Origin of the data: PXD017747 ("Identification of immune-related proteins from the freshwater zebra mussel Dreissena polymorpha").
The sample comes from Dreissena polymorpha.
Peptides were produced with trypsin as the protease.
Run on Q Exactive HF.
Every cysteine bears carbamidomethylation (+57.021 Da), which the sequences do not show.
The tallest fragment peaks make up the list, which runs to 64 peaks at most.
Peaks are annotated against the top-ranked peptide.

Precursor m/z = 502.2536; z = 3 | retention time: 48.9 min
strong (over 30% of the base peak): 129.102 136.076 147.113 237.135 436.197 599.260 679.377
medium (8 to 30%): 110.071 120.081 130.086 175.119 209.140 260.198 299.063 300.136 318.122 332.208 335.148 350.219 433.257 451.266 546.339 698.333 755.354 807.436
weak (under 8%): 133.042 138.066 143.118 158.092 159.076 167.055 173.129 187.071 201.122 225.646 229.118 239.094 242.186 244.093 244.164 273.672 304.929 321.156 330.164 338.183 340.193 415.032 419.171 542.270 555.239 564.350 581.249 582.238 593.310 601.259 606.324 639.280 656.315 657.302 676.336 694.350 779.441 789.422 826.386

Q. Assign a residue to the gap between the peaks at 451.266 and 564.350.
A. The peaks are 113.084 apart, matching leucine or isoleucine (L/I) with residue mass 113.084.

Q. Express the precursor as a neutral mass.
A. Neutral mass: 1503.739 Da; formula: (m/z − 1.00728) × 3.

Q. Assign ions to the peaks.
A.
y4: 599.260
y3: 436.197
Y immonium: 136.076
b2: 237.135
b6: 679.377
a2: 209.140
H immonium: 110.071
y6: 755.354
y1: 175.119
b4-H2O: 433.257
b8: 807.436
b4: 451.266
b3: 350.219
b3-H2O: 332.208
y2: 335.148
y2-NH3: 318.122
y4(2+): 300.136
y5: 698.333
b5-H2O: 546.339
y7: 826.386
y4-H2O: 581.249
b8-H2O: 789.422
b5: 564.350
C(cam) immonium: 133.042
a8: 779.441
y4-NH3: 582.238
y3-NH3: 419.171
y1-NH3: 158.092
internal-ID: 229.118
internal-DAG: 244.093
internal-ID-CO: 201.122
b6(2+): 340.193
b5-H2O(2+): 273.672
internal-DA: 187.071
internal-TID: 330.164
internal-DA-CO: 159.076

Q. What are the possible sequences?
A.
1. HVITIDAGVYTCR - fairly high

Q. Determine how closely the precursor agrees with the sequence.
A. The computed m/z is 502.2574; the error is therefore -7.6 ppm.

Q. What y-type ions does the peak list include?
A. y1, y2, y3, y4, y5, y6 and y7.

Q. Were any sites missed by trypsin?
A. Count: 0.

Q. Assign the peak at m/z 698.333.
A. m/z: 698.333 | Ion: y5 | Description: the last 5 residues (VYTCR), charge 1+